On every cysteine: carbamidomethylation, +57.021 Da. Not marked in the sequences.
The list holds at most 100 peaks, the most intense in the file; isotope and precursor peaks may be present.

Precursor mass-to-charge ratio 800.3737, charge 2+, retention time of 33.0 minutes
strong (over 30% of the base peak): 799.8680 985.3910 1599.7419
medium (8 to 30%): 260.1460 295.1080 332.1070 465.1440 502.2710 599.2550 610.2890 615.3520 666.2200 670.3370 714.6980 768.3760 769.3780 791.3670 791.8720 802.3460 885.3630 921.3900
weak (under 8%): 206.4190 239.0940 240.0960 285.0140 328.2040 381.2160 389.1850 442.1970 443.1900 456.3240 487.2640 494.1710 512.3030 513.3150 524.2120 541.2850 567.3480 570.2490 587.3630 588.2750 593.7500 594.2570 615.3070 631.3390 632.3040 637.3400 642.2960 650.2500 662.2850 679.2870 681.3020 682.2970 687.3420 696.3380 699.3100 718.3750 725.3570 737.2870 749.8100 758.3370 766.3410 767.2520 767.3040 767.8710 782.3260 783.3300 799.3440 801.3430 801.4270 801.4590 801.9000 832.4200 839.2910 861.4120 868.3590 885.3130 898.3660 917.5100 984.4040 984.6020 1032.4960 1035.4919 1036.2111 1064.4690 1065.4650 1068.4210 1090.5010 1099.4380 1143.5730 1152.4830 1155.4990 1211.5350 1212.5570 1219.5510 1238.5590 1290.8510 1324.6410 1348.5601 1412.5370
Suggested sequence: MKELLSMEEM[Oxidation]NTK (favoured); or MKELLSM[Oxidation]EEMNTK (outside chance)
Measured neutral mass: 1598.733 Da
Fragment matches, assuming the first: 898.3660 is y7 | 985.3910 is y8 | 260.1460 is b2 | 389.1850 is b3 | 502.2710 is b4 | 615.3520 is b5 | 1238.5590 is b10 | 662.2850 is y11-NH3++ | 587.3630 is a5 | 768.3760 is precursor-CH4SO++ | 791.3670 is precursor-H2O++ | 1599.7419 is precursor | 791.8720 is precursor-H2O++ 13C

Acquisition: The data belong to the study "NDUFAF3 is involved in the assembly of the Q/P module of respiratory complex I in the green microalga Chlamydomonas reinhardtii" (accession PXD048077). Organism of origin: Chlamydomonas reinhardtii. Enzyme used for proteolysis: trypsin. Analysis was carried out on Q Exactive.